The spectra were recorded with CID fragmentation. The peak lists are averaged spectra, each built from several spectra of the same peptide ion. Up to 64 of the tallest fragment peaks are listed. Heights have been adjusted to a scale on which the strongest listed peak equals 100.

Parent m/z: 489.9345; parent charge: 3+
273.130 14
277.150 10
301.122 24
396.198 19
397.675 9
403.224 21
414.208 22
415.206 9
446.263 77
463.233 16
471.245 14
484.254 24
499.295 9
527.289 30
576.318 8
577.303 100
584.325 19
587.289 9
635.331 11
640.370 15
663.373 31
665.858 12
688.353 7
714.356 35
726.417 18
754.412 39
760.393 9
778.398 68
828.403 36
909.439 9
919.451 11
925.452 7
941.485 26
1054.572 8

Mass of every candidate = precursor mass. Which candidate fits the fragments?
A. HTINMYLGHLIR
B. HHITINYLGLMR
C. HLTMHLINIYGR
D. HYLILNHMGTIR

Best fit: D

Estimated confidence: 99%
Explained peaks: [(577.303, "y5"), (446.263, "y4"), (754.412, "b6"), (828.403, "y7"), (714.356, "y6"), (527.289, "b4"), (941.485, "y8"), (484.254, "precursor-NH3+++"), (301.122, "b2"), (414.208, "b3"), (584.325, "y10++"), (396.198, "b3-H2O"), (726.417, "a6"), (640.370, "b5"), (273.130, "a2"), (471.245, "y8++"), (665.858, "y11++"), (277.150, "int YL"), (415.206, "b3 13C"), (499.295, "a4"), (1054.572, "y9")]